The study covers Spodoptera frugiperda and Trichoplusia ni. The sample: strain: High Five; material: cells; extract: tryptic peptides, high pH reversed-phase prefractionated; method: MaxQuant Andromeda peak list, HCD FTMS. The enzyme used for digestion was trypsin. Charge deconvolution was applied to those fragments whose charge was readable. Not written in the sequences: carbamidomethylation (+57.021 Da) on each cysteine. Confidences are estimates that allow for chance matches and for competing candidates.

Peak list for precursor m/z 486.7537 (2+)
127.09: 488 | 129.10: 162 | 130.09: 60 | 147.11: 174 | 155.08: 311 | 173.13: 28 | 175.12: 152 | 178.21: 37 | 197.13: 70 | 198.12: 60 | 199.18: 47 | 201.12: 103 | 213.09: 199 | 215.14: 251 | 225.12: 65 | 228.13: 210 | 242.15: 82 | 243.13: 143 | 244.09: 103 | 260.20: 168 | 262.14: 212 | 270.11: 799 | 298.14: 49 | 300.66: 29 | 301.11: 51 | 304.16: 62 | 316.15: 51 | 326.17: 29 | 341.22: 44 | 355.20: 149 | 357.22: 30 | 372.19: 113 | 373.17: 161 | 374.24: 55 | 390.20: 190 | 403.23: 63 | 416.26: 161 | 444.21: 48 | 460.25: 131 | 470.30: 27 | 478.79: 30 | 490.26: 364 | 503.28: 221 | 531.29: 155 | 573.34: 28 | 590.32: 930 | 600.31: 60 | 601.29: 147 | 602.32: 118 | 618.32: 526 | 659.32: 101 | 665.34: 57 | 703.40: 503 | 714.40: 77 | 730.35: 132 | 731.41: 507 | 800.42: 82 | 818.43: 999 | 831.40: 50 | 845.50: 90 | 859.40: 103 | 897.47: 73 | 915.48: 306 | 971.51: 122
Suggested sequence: GPDLSLQDK
Probability: 0.99
Mods: none | Mass error: +0.5 ppm | Intensity explained: 58% | Residues the ladder does not order: none
Annotated peaks: 127.09 = a2+; 129.10 = y1-H2O+; 130.09 = y1-NH3+; 147.11 = y1+; 155.08 = b2+; 173.13 = internal-LS-CO; 201.12 = internal-LS; 213.09 = internal-PD; 242.15 = internal-LQ; 244.09 = internal-QD; 262.14 = y2+; 270.11 = b3+; 298.14 = internal-DLS-H2O; 316.15 = internal-DLS; 326.17 = internal-PDL; 372.19 = y3-H2O+; 373.17 = y3-NH3+; 390.20 = y3+; 444.21 = internal-SLQD; 503.28 = y4+; 590.32 = y5+; 703.40 = y6+; 800.42 = y7-H2O+; 818.43 = y7+; 897.47 = y8-H2O+; 915.48 = y8+